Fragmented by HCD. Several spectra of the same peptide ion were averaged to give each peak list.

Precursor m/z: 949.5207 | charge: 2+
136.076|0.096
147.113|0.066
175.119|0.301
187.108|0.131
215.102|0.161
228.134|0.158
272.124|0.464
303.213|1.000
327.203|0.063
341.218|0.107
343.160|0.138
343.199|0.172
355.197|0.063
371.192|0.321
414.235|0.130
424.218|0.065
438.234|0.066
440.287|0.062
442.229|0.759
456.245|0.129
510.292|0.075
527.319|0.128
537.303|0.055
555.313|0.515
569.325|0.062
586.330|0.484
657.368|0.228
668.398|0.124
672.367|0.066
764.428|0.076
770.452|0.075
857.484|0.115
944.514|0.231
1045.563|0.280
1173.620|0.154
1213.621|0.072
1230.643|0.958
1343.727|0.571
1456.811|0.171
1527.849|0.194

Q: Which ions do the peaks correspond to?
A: y1 at 175.119, y2 at 303.213, y5 at 586.330, y6 at 657.368, y7 at 770.452, y8 at 857.484, y9 at 944.514, y10 at 1045.563, y11 at 1173.620, y12 at 1230.643, y13 at 1343.727, y13^2 at 672.367, y14 at 1456.811, y15 at 1527.849, y15^2 at 764.428, b2 at 215.102, b3 at 272.124, b4 at 371.192, b5 at 442.229, b6 at 555.313, b7 at 668.398, y12-NH3 at 1213.621, b5-H2O at 424.218, b6-H2O at 537.303, a2 at 187.108, a4 at 343.199, a5 at 414.235, a6 at 527.319, int. GVA at 228.134, int. VGVA at 327.203, int. GVAI at 341.218

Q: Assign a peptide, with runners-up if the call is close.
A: DVGVAIIGQTSSLAPADKR
Confidence in the match: 99%

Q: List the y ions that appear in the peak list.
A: y1, y2, y5, y6, y7, y8, y9, y10, y11, y12, y13, y14 and y15.

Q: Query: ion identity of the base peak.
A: You are looking at y2 at m/z 303.213, which corresponds to the last 2 residues (KR), charge 1+.